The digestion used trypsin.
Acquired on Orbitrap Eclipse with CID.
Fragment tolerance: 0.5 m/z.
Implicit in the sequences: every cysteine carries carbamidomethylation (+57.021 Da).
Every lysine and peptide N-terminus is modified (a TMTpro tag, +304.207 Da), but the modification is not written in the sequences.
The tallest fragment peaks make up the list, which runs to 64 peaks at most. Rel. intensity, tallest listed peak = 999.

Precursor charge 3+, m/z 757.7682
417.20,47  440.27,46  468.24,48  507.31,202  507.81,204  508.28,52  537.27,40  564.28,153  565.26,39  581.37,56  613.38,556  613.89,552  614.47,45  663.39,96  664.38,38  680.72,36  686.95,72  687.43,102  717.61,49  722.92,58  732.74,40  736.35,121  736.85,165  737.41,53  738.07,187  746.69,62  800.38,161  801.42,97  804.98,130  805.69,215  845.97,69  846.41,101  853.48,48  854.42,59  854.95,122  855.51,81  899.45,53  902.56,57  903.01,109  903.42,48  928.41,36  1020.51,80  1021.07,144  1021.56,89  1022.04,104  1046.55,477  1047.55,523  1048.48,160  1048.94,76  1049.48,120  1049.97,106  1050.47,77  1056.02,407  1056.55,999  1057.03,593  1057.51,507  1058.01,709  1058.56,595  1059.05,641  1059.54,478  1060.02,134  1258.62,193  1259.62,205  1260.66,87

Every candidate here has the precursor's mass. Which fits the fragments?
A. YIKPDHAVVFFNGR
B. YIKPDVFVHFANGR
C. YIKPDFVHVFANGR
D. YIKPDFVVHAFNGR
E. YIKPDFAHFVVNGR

C. Counting the matched b and y ions gives 11 for A, 17 for B, 20 for C, 16 for D and 13 for E.

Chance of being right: 99%
Interpreted peaks: y4 (417.20), a1 (440.27), b1 (468.24), b3^2 (507.81), y5 (564.28), y5+i (565.26), b5^2 (613.38), y6 (663.39), y6+i (664.38), b6^2 (686.95), b7^2 (736.85), y7 (800.38), y7+i (801.42), b8^2 (804.98), b9^2 (854.95), y8 (899.45), y13^2 (903.01), b12^2 (1021.07), y9 (1046.55), y11 (1258.62)